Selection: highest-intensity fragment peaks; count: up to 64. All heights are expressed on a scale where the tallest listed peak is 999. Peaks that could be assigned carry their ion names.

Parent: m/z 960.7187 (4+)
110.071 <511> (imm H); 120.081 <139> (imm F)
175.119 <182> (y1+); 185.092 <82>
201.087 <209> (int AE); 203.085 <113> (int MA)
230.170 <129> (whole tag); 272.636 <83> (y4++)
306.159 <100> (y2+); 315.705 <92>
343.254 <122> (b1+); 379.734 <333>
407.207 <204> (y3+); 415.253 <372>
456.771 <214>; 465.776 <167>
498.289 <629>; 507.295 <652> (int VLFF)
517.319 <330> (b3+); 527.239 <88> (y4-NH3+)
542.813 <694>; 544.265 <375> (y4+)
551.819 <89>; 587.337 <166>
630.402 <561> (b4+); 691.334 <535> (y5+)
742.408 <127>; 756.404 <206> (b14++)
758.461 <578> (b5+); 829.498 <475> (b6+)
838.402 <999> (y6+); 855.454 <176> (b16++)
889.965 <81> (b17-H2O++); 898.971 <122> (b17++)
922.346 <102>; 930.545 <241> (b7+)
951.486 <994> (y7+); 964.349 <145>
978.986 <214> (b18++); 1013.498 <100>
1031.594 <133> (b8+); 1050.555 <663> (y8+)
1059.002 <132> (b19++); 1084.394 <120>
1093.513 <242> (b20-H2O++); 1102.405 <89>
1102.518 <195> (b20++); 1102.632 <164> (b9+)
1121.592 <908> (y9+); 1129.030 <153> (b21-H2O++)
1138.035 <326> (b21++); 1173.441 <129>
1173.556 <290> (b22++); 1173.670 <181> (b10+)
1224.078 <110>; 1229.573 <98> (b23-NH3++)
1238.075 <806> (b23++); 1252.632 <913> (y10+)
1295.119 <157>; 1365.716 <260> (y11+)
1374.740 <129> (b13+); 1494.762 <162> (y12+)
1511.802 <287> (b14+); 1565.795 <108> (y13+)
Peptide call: [TMT6plex]-ISSIQATTAAGSGHPTSC[Carbamidomethyl]C[Carbamidomethyl]SAAEIMAVLFFHTMR (almost certain, 99%)
PTMs: a TMT 6/10/11-plex tag on the N-terminus, carbamidomethylation on C18 and carbamidomethylation on C19; Chemical formula: C161[13C]4H264N45[15N]O51S4; Theoretical neutral mass: 3838.8466 Da; Precursor error: -0.2 ppm; Backbone bonds with an ion: 29 of 33; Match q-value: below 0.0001; Protein: Transketolase (Tkt, P40142); Organism: Mus musculus; Residues the ladder does not order: G11-G13, P15-T16

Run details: Sample species: Mus musculus. Conditions of this sample: strain: C57BL/6N; sex: male and female mixed in TMT set. Digestion enzyme: trypsin. Instrument: Orbitrap Exploris 240, HCD.